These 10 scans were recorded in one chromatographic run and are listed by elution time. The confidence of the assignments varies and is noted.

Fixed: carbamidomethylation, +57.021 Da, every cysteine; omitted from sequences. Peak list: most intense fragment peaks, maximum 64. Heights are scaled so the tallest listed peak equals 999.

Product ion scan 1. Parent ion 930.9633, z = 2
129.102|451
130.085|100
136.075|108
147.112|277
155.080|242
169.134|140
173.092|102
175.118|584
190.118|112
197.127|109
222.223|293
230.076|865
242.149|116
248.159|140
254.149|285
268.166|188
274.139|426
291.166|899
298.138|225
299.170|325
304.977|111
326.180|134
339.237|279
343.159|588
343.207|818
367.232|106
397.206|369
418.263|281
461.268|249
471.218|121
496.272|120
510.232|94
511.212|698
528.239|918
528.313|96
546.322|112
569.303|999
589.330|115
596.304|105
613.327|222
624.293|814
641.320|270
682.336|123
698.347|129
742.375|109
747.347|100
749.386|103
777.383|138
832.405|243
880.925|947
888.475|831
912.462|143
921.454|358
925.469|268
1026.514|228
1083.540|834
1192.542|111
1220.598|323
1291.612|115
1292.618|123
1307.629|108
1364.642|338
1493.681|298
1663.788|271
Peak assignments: 175.118 is y1 +R, 343.207 is y3 +PA, 569.303 is y5 +PE, 698.347 is y6 +E, 925.469 is y9 +GGL, 1026.514 is y10 +T, 1083.540 is y11 +G, 1220.598 is y12 +H, 1307.629 is y13 +S, 1364.642 is y14 +G, 1493.681 is y15 +E, 747.347 is y15^2, 1663.788 is y17 +GI, 832.405 is y17^2, 880.925 is y18^2 +P, 197.127 is b2 +VP, 254.149 is b3 +G, 367.232 is b4 +I, 496.272 is b5 +E, 777.383 is b8 +GSH, 1291.612 is b14, 326.180 is y3-NH3, 169.134 is a2, 339.237 is a4, 749.386 is a8, 921.454 is precursor-H2O^2, 155.080 is int(PG), 268.166 is int(PGI), 298.138 is int(EPA), 397.206 is int(PGIE), 1292.618 is b14 13C
Suggested sequence: VPGIEGSHGTGGLEPEPAR at M+1
P(correct): 0.99
Explained intensity: 48%
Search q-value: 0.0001
Source protein: E3 ubiquitin-protein ligase RNF31 (Rnf31, Q924T7)

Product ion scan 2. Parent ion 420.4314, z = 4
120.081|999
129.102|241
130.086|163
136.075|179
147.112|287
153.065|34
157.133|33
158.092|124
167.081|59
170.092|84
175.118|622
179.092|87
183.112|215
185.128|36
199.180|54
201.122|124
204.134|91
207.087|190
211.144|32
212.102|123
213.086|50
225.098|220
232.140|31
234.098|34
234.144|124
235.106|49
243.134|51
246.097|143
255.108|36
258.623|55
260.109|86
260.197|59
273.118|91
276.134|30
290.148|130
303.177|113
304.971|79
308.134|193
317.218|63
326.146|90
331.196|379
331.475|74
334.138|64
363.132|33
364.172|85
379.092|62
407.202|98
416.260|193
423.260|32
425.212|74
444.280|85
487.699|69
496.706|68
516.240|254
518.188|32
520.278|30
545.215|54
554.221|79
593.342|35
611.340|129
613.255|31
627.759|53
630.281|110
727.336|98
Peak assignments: 175.118 is y1 +R, 290.148 is y2 +D, 516.240 is y4 +PE, 258.623 is y4^2, 630.281 is y5 +N, 727.336 is y6 +P, 364.172 is y6^2, 554.221 is y9^2 +D(ca)NL, 627.759 is y10^2 +F, 225.098 is b2 +HS, 326.146 is b3 +T, 425.212 is b4 +V, 363.132 is b6^2 +FD(ca), 158.092 is y1-NH3, 273.118 is y2-NH3, 613.255 is y5-NH3, 545.215 is y9-H2O^2, 207.087 is b2-H2O, 308.134 is b3-H2O, 407.202 is b4-H2O, 183.112 is int(TV-H2O), 201.122 is int(TV), 211.144 is int(LP), 212.102 is int(PN), 120.081 is Imm-F
Suggested sequence: HSTVFDNLPNPEDR and a calcium ion in place of two protons (+37.947 Da), position not fixed by the fragments
P(correct): 0.90
Source protein: Serotransferrin (TF, Q29443)

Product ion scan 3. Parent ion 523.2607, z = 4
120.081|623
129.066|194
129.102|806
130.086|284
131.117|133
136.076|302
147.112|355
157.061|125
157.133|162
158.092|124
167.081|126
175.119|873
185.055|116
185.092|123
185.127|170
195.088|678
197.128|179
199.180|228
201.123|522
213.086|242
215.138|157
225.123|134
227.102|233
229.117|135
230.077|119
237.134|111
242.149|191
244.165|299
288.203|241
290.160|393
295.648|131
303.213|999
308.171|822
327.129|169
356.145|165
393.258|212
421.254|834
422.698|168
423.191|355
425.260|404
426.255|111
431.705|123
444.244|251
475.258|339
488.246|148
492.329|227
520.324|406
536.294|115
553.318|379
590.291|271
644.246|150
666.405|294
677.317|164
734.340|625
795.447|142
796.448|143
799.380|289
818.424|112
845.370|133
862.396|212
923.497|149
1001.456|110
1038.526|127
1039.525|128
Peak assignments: 175.119 is y1 +R, 303.213 is y2 +K, 475.258 is y4 +GD, 590.291 is y5 +N(deam), 295.648 is y5^2, 677.317 is y6 +S, 734.340 is y7 +G, 862.396 is y8 +Q, 431.705 is y8^2, 488.246 is y9^2 +L, 444.244 is b4, 799.380 is b7 +PEE, 1001.456 is b9 +MA, 158.092 is y1-NH3, 845.370 is y8-NH3, 422.698 is y8-H2O^2, 423.191 is y8-NH3^2, 185.055 is b2-H2O, 356.145 is int(PEE)
Suggested sequence: SDKLPEEMALLQGSN(deam)GDKR at M+1
P(correct): 0.70

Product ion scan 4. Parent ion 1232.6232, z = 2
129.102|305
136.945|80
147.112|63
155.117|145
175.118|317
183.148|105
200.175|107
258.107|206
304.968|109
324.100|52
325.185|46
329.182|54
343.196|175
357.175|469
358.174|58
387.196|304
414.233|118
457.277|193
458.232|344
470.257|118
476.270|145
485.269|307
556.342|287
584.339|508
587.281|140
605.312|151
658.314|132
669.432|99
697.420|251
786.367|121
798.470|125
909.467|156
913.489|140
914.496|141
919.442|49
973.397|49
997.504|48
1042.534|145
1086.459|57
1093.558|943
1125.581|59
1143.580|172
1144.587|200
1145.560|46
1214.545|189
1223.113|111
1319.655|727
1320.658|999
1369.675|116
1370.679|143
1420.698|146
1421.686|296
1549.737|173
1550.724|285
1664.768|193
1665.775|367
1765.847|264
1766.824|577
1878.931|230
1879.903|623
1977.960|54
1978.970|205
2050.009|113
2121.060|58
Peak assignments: 175.118 is y1 +R, 387.196 is y3 +PD, 458.232 is y4 +A, 587.281 is y5 +E, 658.314 is y6 +A, 786.367 is y7 +Q, 1093.558 is y10 +PPL, 1319.655 is y12 +PE, 1420.698 is y13 +T, 1549.737 is y14 +E, 1664.768 is y15 +D, 1977.960 is y18 +VLT, 343.196 is b3 +KVD, 414.233 is b4 +A, 485.269 is b5 +A, 584.339 is b6 +V, 697.420 is b7 +L, 798.470 is b8 +T, 913.489 is b9 +D, 1042.534 is b10 +E, 1143.580 is b11 +T, 1369.675 is b13 +PE, 325.185 is b3-H2O, 1125.581 is b11-H2O, 200.175 is a2, 457.277 is a5, 556.342 is a6, 1223.113 is precursor-NH3^2, 258.107 is int(DAA), 357.175 is int(VDAA), 914.496 is b9 13C, 1144.587 is b11 13C, 1320.658 is y12 13C, 1370.679 is b13 13C, 1665.775 is y15 13C, 1978.970 is y18 13C
Suggested sequence: KVDAAVLTDETPEPPLQAEAPDR at M+2
P(correct): 0.99
Explained intensity: 67%
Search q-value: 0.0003
Source protein: RING finger protein 17 (Rnf17, Q99MV7)

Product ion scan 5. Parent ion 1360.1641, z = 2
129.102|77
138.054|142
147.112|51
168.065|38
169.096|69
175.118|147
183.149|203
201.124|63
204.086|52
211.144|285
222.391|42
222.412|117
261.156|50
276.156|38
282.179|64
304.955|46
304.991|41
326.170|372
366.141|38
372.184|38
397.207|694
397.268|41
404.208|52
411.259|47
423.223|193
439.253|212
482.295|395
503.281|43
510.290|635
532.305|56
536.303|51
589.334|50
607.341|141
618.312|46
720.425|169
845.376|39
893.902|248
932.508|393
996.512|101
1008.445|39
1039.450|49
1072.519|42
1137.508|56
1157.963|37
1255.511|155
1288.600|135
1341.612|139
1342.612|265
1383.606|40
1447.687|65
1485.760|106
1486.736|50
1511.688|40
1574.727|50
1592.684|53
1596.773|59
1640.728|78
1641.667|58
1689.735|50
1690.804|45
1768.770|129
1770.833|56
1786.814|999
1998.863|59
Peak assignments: 147.112 is y1 +K, 276.156 is y2 +E, 404.208 is y3 +Q, 532.305 is y4 +K, 1008.445 is y8, 1137.508 is y9 +E, 1592.684 is y13, 1689.735 is y14 +P, 845.376 is y14^2, 1786.814 is y15 +P, 893.902 is y15^2, 1998.863 is y17 +PD, 169.096 is b2 +AP, 282.179 is b3 +L, 397.207 is b4 +D, 510.290 is b5 +I, 607.341 is b6 +P, 720.425 is b7 +I, 932.508 is b9 +PD, 129.102 is y1-H2O, 1574.727 is y13-H2O, 1768.770 is y15-H2O, 589.334 is b6-H2O, 482.295 is a5, 183.149 is int(PL-CO), 211.144 is int(PL), 326.170 is int(PLD), 372.184 is int(DKQ), 423.223 is int(PIPD), 439.253 is int(PLDI), 536.303 is int(PLDIP)
Suggested sequence: APLDIPIPDPPPKDDEMETDKQEK at M+1
P(correct): 0.99
Explained intensity: 71%
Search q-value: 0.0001
Source protein: Proteasome activator complex subunit 2 (Psme2, P97372)

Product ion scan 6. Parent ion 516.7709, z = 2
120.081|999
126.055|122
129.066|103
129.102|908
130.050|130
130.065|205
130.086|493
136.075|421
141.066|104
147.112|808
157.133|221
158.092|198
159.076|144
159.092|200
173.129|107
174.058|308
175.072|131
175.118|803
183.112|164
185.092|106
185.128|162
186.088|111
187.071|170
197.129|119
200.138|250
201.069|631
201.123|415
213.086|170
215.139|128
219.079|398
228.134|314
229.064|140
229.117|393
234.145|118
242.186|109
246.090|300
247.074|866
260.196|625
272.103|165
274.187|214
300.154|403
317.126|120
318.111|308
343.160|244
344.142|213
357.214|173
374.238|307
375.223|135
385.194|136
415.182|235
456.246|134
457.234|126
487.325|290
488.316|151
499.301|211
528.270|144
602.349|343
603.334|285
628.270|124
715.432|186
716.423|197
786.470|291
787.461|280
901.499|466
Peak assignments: 147.112 is y1 +K, 260.196 is y2 +L, 374.238 is y3 +N, 487.325 is y4 +L, 602.349 is y5 +D, 715.432 is y6 +L, 786.470 is y7 +A, 901.499 is y8 +N(deam), 247.074 is b2 +MN(deam), 318.111 is b3 +A, 129.102 is y1-H2O, 130.086 is y1-NH3, 242.186 is y2-H2O, 357.214 is y3-NH3, 229.064 is b2-H2O, 219.079 is a2, 300.154 is int(N(deam)AL), 343.160 is int(DLN), 415.182 is int(N(deam)ALD), 456.246 is int(LDLN)
Suggested sequence: MN(deam)ALDLNLK
P(correct): 0.95
Explained intensity: 43%
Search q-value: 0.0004
Source protein: Heme oxygenase 2 (Hmox2, O70252)

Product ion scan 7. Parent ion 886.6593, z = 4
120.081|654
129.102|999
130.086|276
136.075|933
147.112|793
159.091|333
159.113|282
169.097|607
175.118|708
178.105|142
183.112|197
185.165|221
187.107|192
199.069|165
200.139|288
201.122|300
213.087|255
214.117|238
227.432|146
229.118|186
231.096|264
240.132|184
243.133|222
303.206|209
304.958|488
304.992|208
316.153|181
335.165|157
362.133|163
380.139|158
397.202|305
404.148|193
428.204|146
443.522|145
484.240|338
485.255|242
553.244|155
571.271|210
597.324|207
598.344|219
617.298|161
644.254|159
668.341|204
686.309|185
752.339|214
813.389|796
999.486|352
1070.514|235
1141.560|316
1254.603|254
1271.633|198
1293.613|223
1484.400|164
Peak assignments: 147.112 is y1 +K, 397.202 is y3 +SY, 484.240 is y4 +S, 597.324 is y5 +L, 813.389 is y7 +SE, 999.486 is y9 +SV, 1141.560 is y11 +AA, 668.341 is b6, 1070.514 is b10, 129.102 is y1-H2O, 130.086 is y1-NH3, 136.075 is Imm-Y
Suggested sequence: KSDTHVLDSSDGQELESVDQTEAASVSELSSYK at M+2
P(correct): 0.85
Explained intensity: 36%
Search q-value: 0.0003
Source protein: Ankyrin repeat domain-containing protein 31 (Ankrd31, A0A140LI88)

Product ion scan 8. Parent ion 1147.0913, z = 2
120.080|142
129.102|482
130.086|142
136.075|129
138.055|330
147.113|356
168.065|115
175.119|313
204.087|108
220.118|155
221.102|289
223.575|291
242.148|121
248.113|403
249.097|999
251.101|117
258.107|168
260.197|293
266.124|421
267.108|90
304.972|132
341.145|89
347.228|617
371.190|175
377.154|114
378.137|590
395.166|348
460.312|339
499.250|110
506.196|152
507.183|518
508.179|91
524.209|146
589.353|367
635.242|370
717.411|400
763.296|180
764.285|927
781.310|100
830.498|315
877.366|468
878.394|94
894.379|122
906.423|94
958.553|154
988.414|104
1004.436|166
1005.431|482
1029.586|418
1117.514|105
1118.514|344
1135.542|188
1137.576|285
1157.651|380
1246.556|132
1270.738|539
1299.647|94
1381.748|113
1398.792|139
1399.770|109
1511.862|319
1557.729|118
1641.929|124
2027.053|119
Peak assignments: 147.113 is y1 +K, 260.197 is y2 +L, 347.228 is y3 +S, 460.312 is y4 +L, 589.353 is y5 +E, 717.411 is y6 +Q, 830.498 is y7 +L, 958.553 is y8 +Q, 1029.586 is y9 +A, 1157.651 is y10 +Q, 1270.738 is y11 +L, 1398.792 is y12 +Q, 1511.862 is y13 +L, 2027.053 is y17, 266.124 is b2 +QH, 395.166 is b3 +E, 524.209 is b4 +E, 781.310 is b6 +QE, 1135.542 is b9 +LQL, 129.102 is y1-H2O, 130.086 is y1-NH3, 248.113 is b2-H2O, 249.097 is b2-NH3, 377.154 is b3-H2O, 378.137 is b3-NH3, 506.196 is b4-H2O, 507.183 is b4-NH3, 635.242 is b5-NH3, 763.296 is b6-H2O, 764.285 is b6-NH3, 877.366 is b7-NH3, 1004.436 is b8-H2O, 1005.431 is b8-NH3, 1117.514 is b9-H2O, 1118.514 is b9-NH3, 1246.556 is b10-NH3, 1137.576 is precursor-H2O^2, 242.148 is int(LQ), 258.107 is int(EQ), 267.108 is int(HE), 371.190 is int(QEL), 499.250 is int(QELQ)
Suggested sequence: QHEEQELQLQAQLQELSLK at M+1
P(correct): 0.99
Explained intensity: 80%
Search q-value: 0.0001
Source protein: Golgin subfamily A member 4 (Golga4, Q91VW5)

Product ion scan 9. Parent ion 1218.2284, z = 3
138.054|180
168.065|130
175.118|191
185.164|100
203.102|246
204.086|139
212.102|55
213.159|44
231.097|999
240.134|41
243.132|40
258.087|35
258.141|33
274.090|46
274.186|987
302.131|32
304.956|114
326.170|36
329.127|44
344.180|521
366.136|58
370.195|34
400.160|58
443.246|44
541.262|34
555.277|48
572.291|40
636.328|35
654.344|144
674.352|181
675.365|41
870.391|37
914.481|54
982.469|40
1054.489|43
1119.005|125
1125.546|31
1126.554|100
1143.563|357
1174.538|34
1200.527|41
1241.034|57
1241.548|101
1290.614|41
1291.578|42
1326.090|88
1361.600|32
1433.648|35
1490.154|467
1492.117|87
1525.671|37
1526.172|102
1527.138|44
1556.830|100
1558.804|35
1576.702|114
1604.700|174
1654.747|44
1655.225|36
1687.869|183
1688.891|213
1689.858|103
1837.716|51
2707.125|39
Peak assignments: 175.118 is y1 +R, 274.186 is y2 +V, 674.352 is y5 +RED, 1143.563 is y10, 572.291 is y10^2, 1054.489 is y20^2, 1119.005 is y21^2 +E, 1241.034 is y23^2 +ED, 1326.090 is y25^2 +AV, 1361.600 is y26^2 +A, 1490.154 is y28^2 +PC, 1525.671 is y29^2 +A, 1604.700 is y31^2 +GT, 231.097 is b2 +TE, 344.180 is b3 +I, 443.246 is b4 +V, 1125.546 is y10-H2O, 1126.554 is y10-NH3, 1241.548 is y11-NH3, 326.170 is b3-H2O, 654.344 is b7-H2O, 982.469 is b10-H2O, 203.102 is a2, 185.164 is int(IV-CO), 213.159 is int(IV), 240.134 is int(VGT-H2O), 243.132 is int(EI), 258.087 is int(PC), 258.141 is int(VGT), 329.127 is int(APC), 400.160 is int(APCA), 1526.172 is y29^2 13C
Suggested sequence: TEIVGTAPCAAVEDEASTSFEGLGDGLSPDREDVR at M+2
P(correct): 0.90
Explained intensity: 71%
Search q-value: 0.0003

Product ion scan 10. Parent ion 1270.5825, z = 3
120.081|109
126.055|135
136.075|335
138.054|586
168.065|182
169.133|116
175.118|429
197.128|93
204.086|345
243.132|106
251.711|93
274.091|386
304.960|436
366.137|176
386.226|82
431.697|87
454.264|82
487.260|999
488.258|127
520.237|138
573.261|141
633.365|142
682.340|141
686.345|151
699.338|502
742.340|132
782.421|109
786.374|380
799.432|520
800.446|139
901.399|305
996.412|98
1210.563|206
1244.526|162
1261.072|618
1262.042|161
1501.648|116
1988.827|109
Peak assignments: 175.118 is y1 +R, 487.260 is y5, 699.338 is y7 +PD, 786.374 is y8 +S, 901.399 is y9 +D, 1501.648 is y15, 682.340 is int(PVLEQD), 686.345 is int(PPSQYL), 136.075 is Imm-Y
Suggested sequence: ESGLDYYPPSQYLLPVLEQDGAENTQDSPDGPASR at M+1
P(correct): 0.60

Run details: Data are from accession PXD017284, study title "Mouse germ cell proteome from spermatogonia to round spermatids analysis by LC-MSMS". Sample from Mus musculus. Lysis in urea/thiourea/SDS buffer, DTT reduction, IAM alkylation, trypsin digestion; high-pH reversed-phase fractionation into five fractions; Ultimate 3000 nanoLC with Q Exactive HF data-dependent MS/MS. The sample: material: male germ cells; fraction: fraction 1. Enzymatic digestion was performed using trypsin. The instrument in this experiment was Q Exactive HF; ions were fragmented by HCD.